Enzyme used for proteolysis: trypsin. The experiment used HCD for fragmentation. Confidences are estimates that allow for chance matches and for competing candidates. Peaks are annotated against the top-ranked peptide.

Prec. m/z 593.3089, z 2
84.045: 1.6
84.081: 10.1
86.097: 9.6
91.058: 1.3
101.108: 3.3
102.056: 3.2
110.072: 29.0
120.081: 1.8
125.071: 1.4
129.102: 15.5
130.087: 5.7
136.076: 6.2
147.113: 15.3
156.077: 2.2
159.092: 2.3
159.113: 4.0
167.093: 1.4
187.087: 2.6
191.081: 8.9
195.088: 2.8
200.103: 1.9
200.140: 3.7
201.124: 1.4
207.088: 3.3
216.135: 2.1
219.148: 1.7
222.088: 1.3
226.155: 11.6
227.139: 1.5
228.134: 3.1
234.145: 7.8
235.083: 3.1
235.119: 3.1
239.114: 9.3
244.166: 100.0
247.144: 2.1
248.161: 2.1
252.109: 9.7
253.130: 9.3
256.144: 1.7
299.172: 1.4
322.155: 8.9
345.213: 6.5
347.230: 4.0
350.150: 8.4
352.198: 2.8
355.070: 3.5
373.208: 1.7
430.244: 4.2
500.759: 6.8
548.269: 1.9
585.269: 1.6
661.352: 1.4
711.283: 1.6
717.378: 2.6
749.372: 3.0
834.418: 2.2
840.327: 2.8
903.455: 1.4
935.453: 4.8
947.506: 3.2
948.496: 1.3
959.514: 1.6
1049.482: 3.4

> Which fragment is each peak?
84.081 immonium K-NH3 | 86.097 immonium L/I | 101.108 immonium K | 110.072 immonium H | 129.102 y_1-H2O | 130.087 y_1-NH3 | 147.113 y_1 | 239.114 b_2 | 248.161 y_2 | 345.213 y_3 | 352.198 b_3 | 834.418 y_8 | 947.506 y_9

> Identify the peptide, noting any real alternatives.
- THLSLSSDPTK (confident, 99%)
Further peaks fit a co-eluting peptide: QVAQVIGNETK (2+), giving 228.134 b_2 | 299.172 b_3 | 548.269 y_5 | 661.352 y_6 | 959.514 y_9